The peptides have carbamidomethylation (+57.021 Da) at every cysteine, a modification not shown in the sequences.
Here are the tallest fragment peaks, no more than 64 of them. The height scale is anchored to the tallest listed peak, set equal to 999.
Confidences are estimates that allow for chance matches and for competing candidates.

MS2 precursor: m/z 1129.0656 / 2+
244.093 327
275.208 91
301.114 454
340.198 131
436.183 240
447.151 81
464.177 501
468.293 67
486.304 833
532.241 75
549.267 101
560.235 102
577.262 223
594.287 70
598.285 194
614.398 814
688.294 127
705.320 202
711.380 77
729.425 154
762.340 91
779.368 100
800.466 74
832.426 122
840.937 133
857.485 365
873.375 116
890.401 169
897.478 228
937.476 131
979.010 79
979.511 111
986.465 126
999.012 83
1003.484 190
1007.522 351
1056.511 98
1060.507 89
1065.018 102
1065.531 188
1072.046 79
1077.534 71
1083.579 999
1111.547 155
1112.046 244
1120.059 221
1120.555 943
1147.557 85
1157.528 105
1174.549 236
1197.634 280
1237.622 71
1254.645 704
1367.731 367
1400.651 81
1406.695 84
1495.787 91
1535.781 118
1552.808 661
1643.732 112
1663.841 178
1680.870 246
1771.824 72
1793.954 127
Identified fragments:
- 275.208: y2 +KK
- 486.304: y4 +PN
- 614.398: y5 +K
- 729.425: y6 +D
- 800.466: y7 +A
- 857.485: y8 +G
- 1083.579: y10 +PE
- 1254.645: y12 +GN
- 1367.731: y13 +L
- 1495.787: y14 +Q
- 1552.808: y15 +G
- 1680.870: y16 +Q
- 840.937: y16++
- 1793.954: y17 +L
- 897.478: y17++
- 979.010: y18++ +Y
- 1007.522: y19++ +G
- 1072.046: y20++ +E
- 244.093: b2 +NE
- 301.114: b3 +G
- 464.177: b4 +Y
- 577.262: b5 +L
- 705.320: b6 +Q
- 762.340: b7 +G
- 890.401: b8 +Q
- 1003.484: b9 +L
- 1060.507: b10 +G
- 1174.549: b11 +N
- 1400.651: b13 +PE
- 1643.732: b16 +GAD
- 1771.824: b17 +K
- 468.293: y4-H2O
- 1237.622: y12-NH3
- 1535.781: y15-NH3
- 1663.841: y16-NH3
- 832.426: y16-NH3++
- 999.012: y19-NH3++
- 447.151: b4-NH3
- 560.235: b5-NH3
- 688.294: b6-NH3
- 873.375: b8-NH3
- 986.465: b9-NH3
- 1157.528: b11-NH3
- 436.183: a4
- 549.267: a5
- 1120.059: p-H2O++
- 1120.555: p-NH3++
- 340.198: KPN internal
- 598.285: PEGADK internal
- 979.511: y18++ isotope
Likeliest peptide: NEGYLQGQLGNPEGADKPNKK
Confidence in the match: confident
Elemental formula: C96H153N29O34; Monoisotopic mass: 2256.1135 Da; Precursor error: +1.4 ppm; Matched intensity: 88%; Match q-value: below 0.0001; Protein match: Fructose-bisphosphate aldolase (fbaA, A0A6L9JJG4); Residues: 306-326; Organism: Photorhabdus laumondii; Precursor neutral mass: 2256.117 Da; Order taken from the database: P12-E13, P18-N19

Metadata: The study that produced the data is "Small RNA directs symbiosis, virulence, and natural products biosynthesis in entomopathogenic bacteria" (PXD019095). This sample is of Photorhabdus laumondii origin. The protein sample was treated with trypsin for digestion. Spectra from Q Exactive.